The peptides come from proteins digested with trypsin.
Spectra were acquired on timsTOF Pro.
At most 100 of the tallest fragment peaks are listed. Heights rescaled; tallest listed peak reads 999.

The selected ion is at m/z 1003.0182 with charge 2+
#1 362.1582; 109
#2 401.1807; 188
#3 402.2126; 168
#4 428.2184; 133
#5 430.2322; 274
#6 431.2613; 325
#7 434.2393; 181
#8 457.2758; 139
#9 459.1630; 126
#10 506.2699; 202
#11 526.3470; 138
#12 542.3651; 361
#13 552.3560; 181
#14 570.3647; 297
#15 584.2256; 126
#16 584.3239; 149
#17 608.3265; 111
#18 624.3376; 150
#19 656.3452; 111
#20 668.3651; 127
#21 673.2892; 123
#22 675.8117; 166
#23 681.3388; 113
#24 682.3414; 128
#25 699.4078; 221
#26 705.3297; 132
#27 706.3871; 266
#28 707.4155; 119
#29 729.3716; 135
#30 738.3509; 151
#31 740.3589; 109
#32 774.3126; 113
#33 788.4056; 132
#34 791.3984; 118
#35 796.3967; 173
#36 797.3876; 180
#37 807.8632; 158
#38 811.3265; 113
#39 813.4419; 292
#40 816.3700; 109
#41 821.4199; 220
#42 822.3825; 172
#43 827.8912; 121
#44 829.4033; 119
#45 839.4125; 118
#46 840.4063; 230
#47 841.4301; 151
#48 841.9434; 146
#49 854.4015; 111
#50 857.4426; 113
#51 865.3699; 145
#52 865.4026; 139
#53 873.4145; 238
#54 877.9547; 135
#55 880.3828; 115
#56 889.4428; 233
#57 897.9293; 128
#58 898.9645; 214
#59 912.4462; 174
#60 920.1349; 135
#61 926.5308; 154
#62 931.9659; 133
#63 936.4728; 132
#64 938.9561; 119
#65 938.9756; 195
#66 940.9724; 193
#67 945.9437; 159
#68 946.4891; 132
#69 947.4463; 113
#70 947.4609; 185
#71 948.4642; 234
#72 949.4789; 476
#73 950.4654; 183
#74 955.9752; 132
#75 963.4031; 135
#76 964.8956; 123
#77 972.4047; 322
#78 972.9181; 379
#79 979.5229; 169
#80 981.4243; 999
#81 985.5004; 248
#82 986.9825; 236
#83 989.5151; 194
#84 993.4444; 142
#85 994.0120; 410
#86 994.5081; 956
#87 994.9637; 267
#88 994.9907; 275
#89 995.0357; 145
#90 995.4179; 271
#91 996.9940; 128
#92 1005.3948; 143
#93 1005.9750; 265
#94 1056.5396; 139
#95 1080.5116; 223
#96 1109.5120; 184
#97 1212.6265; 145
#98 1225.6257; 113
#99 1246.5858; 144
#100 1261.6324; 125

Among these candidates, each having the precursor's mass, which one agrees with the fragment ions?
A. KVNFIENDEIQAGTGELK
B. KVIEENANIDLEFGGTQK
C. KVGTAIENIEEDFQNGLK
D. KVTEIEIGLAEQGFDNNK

C, peptide KVGTAIENIEEDFQNGLK.

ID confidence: firm
Identified fragments: 431.2613 = y4, 706.3871 = y6, 821.4199 = y7, 950.4654 = y8, 889.4428 = y16(2+), 938.9756 = y17(2+), 457.2758 = b5, 570.3647 = b6, 699.4078 = b7, 813.4419 = b8, 926.5308 = b9, 873.4145 = b16(2+), 552.3560 = b6-H2O, 542.3651 = a6, 994.0120 = precursor-H2O(2+), 994.5081 = precursor-NH3(2+), 428.2184 = int. AIEN